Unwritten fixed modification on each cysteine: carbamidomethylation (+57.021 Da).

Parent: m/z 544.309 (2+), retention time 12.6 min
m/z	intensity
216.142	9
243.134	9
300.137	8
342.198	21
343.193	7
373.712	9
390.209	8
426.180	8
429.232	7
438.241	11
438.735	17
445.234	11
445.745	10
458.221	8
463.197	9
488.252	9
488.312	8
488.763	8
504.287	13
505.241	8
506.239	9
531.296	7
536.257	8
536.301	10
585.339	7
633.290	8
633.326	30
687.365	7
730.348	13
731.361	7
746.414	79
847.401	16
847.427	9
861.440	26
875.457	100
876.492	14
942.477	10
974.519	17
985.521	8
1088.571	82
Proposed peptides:
* IVEIENSKR | near certain, 99%
PTMs: none | Formula: C46H82N14O16 | Calculated monoisotopic mass: 1086.6033 Da | Intensity explained: 44% | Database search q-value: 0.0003 | Precursor neutral mass: 1086.603 Da
Labelled peaks: y4 at 504.287, y5 at 633.326, y6 at 746.414, y6++ at 373.712, y7 at 875.457, y7++ at 438.241, y8 at 974.519, b3 at 342.198, y7-H2O++ at 429.232, internal-EI at 243.134

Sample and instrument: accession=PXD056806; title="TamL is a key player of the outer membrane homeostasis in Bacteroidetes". The sample is from Flavobacterium johnsoniae. The protein sample was treated with trypsin for digestion. Mass spectrometer used: timsTOF Pro.